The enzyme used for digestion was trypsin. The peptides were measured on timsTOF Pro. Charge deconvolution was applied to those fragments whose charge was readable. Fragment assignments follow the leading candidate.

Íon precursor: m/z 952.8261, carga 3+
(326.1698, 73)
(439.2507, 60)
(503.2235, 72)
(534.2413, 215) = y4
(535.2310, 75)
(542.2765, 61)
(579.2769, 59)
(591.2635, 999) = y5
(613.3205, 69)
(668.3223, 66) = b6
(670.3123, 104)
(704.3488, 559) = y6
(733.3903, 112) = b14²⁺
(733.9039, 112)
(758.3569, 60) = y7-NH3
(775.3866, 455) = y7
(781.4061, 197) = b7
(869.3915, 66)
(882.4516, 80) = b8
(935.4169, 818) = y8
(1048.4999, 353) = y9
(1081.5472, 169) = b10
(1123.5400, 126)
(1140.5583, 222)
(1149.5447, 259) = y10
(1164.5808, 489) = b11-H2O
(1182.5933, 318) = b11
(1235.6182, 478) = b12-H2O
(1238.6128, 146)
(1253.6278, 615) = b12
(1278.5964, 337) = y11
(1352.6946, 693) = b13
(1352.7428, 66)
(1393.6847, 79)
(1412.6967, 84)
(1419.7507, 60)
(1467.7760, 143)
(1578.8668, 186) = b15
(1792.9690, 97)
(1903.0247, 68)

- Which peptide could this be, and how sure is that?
  IVGC(cam)THITAQTAVLIETLC(cam)ALGAQC(cam)R
Estimated probability: 0.99
Other candidates: none close

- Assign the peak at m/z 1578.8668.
  Peak m/z 1578.8668 -> b15: the first 15 residues (IVGCTHITAQTAVLI), charge 1+.

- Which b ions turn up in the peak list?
  b6, b7, b8, b10, b11, b12, b13, b14 and b15.

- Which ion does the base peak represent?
  m/z 591.2635 is y5: the last 5 residues (GAQCR), charge 1+.

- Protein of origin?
  S-adenosylhomocysteine hydrolase-like protein 1 (Ahcyl1, Q80SW1), residues 148 to 173.